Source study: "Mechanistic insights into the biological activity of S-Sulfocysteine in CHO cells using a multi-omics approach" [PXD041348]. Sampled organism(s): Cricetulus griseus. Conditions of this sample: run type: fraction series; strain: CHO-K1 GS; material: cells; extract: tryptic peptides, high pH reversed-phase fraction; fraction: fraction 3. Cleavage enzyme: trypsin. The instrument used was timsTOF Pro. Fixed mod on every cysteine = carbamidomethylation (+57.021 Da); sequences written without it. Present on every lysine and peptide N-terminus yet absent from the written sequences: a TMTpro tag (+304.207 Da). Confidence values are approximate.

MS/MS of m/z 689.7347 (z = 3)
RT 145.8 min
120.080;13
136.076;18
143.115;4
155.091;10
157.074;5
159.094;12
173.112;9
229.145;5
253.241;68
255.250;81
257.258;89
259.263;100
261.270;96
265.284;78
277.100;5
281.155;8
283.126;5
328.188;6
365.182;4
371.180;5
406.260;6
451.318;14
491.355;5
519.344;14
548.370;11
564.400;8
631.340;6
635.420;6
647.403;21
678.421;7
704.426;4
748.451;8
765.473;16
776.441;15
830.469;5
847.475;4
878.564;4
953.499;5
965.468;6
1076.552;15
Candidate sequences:
* TLQEANDILSNLK (confident)
Elemental formula: C78[13C]14H157N19[15N]4O29; Theoretical neutral mass: 2066.1869 Da; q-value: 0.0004; Specificity: one end was not made by the enzyme
Identified fragments:
406.260: b1
451.318: y1
491.355: a2
519.344: b2
564.400: y2
647.403: b3
748.451: y4-NH3
765.473: y4
776.441: b4
847.475: b5
878.564: y5
1076.552: b7